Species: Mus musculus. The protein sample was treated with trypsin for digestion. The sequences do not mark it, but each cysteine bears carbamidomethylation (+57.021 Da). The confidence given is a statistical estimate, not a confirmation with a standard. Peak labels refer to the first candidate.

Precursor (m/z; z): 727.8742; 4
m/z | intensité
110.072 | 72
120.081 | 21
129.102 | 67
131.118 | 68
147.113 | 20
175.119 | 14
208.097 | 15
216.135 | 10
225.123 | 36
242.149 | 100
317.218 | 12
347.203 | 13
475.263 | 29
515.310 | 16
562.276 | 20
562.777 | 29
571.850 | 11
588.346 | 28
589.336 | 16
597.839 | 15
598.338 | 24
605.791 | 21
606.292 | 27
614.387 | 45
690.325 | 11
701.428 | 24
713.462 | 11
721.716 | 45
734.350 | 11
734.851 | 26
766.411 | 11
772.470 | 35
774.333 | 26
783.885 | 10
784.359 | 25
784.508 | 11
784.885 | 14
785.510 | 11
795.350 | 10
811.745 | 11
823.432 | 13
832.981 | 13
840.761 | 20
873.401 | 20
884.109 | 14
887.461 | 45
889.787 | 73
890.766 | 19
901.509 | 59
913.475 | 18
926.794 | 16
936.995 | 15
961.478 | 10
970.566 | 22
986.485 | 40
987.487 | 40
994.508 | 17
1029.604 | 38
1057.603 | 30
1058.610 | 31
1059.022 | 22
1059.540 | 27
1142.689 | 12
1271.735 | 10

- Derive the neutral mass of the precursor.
  Neutral mass = 4 × (m/z − 1.00728) = 2907.468 Da.

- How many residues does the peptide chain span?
  Residues: 26.

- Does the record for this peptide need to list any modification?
  None to report.

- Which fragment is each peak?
  y1 (175.12) | y3 (347.20) | y4 (475.26) | y5 (588.35) | y6 (701.43) | y7 (772.47) | y8 (901.51) | y9 (1029.60) | y9^2+ (515.31) | y10 (1142.69) | y10^2+ (571.85) | y11 (1271.74) | y13^2+ (766.41) | y14^2+ (823.43) | y16^2+ (887.46) | y17^2+ (937.00) | y18^2+ (994.51) | y19^2+ (1059.02) | y22^3+ (811.75) | y23^3+ (840.76) | y24^3+ (889.79) | b2 (242.15) | b2-NH3 (225.12) | SK internal (216.14) | immonium F (120.08)

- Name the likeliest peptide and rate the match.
  LQFSTSKEDVGANMEEIKEALIQATR - 99%

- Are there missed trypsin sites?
  The count is 2, after K7 and K18.

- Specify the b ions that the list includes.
  b2.

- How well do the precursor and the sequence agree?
  Computed m/z 727.8735, giving +1.0 ppm error.